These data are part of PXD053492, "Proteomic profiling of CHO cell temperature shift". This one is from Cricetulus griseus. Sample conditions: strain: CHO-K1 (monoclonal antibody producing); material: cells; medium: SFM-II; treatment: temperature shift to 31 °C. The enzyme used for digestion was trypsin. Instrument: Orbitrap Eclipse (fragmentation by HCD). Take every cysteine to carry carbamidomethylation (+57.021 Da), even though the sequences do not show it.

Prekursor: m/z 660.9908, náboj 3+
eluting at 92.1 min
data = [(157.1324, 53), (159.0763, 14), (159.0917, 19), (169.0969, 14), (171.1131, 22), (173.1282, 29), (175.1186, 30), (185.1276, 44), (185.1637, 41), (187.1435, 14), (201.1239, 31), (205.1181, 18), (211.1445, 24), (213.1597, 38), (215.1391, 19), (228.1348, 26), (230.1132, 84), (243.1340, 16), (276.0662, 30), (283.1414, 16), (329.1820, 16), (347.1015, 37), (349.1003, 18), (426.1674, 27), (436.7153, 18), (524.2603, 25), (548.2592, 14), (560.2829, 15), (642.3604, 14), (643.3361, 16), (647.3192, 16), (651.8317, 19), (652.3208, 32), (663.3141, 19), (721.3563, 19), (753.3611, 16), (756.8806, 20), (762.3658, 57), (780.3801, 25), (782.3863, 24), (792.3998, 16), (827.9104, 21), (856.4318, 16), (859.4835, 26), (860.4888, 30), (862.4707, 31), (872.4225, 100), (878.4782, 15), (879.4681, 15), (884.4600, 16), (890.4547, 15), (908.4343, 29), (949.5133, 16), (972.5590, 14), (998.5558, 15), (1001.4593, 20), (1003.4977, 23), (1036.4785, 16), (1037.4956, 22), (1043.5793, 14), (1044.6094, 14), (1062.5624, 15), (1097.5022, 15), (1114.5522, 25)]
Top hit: TQVFYDILEPQSHEFK
P(correct): 99%
Mods: none
Calculated monoisotopic mass: 1979.9629 Da
Matched intensity: 23%
Bond coverage: 8 of 15
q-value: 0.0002
Precursor neutral mass: 1979.951 Da
Residues whose order the peaks leave open: T1-Q2, Y5-I7, P10-Q11, H13-K16
Peak labels:
230.1132: b2
329.1820: b3
426.1674: internal FYD
436.7153: y7^2+
560.2829: y4
647.3192: y5
663.3141: y11-NH3^2+
753.3611: y12^2+
872.4225: y7
1001.4593: y8
1114.5522: y9